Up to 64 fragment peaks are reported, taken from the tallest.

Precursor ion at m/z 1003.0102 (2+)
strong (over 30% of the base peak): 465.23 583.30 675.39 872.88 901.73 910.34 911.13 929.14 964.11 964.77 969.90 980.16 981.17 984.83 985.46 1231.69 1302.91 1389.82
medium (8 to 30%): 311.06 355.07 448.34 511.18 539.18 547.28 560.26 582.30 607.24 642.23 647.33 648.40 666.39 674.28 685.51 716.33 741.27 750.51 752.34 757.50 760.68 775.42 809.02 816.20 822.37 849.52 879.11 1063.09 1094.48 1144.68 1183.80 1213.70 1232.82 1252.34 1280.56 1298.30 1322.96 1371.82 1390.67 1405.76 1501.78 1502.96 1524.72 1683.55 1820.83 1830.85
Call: MENQLSASK[Label:13C(6)15N(2)]PTGGLPETAR[Label:13C(6)15N(4)]
Confidence: very high
Mods: a heavy SILAC label on K9 and a heavy SILAC label on R19; Bonds covered: 10 of 18; Protein match: Microtubule-actin cross-linking factor 1, isoforms 6/7 (Macf1, Q69ZZ9); Organism: Mus musculus; Order taken from the database: M1-E2, N3-Q4, K9-P10, T11-L14, E16-A18
Labelled peaks: 583.30 = y5; 675.39 = a6; 757.50 = b7-NH3; 760.68 = b15^2; 872.88 = y17^2; 911.13 = b18^2 or y9; 1094.48 = b10; 1144.68 = y11; 1213.70 = y12-H2O; 1231.69 = y12; 1232.82 = y12 iso1; 1302.91 = y13; 1371.82 = y14-H2O; 1389.82 = y14; 1390.67 = y14 iso1; 1405.76 = b14-NH3; 1501.78 = b15-H2O; 1502.96 = y15; 1820.83 = b18

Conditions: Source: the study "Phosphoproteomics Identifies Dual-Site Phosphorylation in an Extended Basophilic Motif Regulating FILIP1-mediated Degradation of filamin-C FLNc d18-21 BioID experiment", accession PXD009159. Sampled organism(s): Mus musculus. The study asks which proteins lie close to the filamin-C (FLNc) Ig-like domains 18-21, including its unique insert, in contracting mouse myotubes, using quantitative BioID. SILAC-labelled C2 myotubes expressing BirA* alone, BirA*-FLNc d18-21 with biotin, or BirA*-FLNc d18-21 without biotin were mixed 1:1:1 before streptavidin pull-down. Sample conditions: strain: C2; material: myotubes; treatment: electrical pulse stimulation 4 h; time: differentiation day 4; extract: streptavidin pull-down of biotinylated proteins; mixed conditions: BirA* control, BirA*-FLNc d18-21 with biotin, BirA*-FLNc d18-21 without biotin. The digestion used trypsin. Run on LTQ Orbitrap Elite. Expect fragment mass errors of up to 0.5 m/z.